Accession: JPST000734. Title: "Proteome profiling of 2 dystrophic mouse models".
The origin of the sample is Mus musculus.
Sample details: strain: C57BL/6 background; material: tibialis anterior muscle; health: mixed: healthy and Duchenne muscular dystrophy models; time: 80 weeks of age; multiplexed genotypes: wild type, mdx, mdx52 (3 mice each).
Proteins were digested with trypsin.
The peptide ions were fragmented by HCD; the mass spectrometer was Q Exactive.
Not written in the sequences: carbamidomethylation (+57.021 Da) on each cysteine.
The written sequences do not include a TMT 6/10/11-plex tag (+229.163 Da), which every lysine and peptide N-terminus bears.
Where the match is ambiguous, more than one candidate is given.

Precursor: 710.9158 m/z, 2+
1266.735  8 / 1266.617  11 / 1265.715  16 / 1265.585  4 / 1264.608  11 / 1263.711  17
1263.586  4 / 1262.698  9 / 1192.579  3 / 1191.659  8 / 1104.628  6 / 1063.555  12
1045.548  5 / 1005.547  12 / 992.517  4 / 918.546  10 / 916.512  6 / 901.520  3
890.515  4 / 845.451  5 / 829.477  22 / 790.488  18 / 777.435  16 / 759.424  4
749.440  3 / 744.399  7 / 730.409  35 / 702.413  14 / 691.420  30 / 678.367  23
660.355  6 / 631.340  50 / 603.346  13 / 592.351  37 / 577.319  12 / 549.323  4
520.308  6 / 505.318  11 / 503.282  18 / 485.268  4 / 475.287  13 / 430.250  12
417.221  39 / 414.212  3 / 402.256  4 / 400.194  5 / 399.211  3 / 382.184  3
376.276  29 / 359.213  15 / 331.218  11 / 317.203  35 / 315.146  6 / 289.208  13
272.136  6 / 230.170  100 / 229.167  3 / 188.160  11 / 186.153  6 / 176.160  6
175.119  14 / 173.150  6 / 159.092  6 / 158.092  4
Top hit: SWQVVSEK (confidence 99%)
Monoisotopic mass: 1419.8128 Da | Cleavages seen: 7 of 7 | Order taken from the database: none
Fragment annotation: imm(W) (159.092), whole tag (230.170), a1 (289.208), int(WQ) (315.146), b1 (317.203), y1 (376.276), int(WQV) (414.212), a2 (475.287), b2-H2O (485.268), b2 (503.282), y2 (505.318), y3 (592.351), a3 (603.346), b3 (631.340), y4 (691.420), a4 (702.413), b4 (730.409), y5 (790.488), b5 (829.477), y6-NH3 (901.520), b6 (916.512), y6 (918.546), b7 (1045.548), y7 (1104.628)
Probable second peptide in the scan: EAFTVIDQNR [z=2] - y1 (175.119), y3 (417.221), b2 (430.250), b3 (577.319), b4 (678.367), y6 (744.399), b5 (777.435), y7 (845.451), b6 (890.515), y8 (992.517), b7 (1005.547), y9 (1063.555)